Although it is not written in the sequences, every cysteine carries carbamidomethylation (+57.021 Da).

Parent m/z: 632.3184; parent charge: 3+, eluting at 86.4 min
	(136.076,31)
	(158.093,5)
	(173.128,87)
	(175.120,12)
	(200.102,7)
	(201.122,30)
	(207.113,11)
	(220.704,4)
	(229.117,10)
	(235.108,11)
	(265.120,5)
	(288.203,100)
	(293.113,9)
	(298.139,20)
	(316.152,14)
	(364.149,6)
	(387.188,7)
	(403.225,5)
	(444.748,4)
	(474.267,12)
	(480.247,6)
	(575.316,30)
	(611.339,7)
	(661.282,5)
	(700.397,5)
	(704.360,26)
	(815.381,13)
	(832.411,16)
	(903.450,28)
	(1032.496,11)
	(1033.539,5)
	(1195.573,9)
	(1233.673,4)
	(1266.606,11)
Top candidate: SILDSIAYEAQETADLR
Match confidence: 98%
Also possible: none close
PTMs: none
Molecular formula: C81H131N21O31
Theoretical neutral mass: 1893.9320 Da
Precursor mass error: +0.7 ppm
Explained intensity: 95%
Bond coverage: 12 of 16
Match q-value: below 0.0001
Protein's organism: Streptococcus pneumoniae
Precursor neutral mass: 1893.933 Da
Fragment annotation: Imm-Y at 136.08 | y1-NH3 at 158.09 | a2 at 173.13 | y1 at 175.12 | int(AQ) at 200.10 | b2 at 201.12 | int(AY-CO) at 207.11 | int(LD) at 229.12 | int(AY) at 235.11 | int(YE-CO) at 265.12 | y2 at 288.20 | int(YE) at 293.11 | int(LDS-H2O) at 298.14 | int(LDS) at 316.15 | int(AYE) at 364.15 | int(DSIA) at 387.19 | y3 at 403.23 | y4 at 474.27 | y5 at 575.32 | b6-H2O at 611.34 | b7 at 700.40 | y6 at 704.36 | y7-NH3 at 815.38 | y7 at 832.41 | y8 at 903.45 | y9 at 1032.50 | y10 at 1195.57 | y11 at 1266.61

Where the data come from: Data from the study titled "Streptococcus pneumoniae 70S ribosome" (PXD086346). The sample analysed here came from Streptococcus pneumoniae TIGR4. Sample details: strain: TIGR4; material: purified 70S ribosome; genotype: wild type; extract: in-gel trypsin digest, three gel slices. Protein cleavage by trypsin. Run on Q Exactive HF.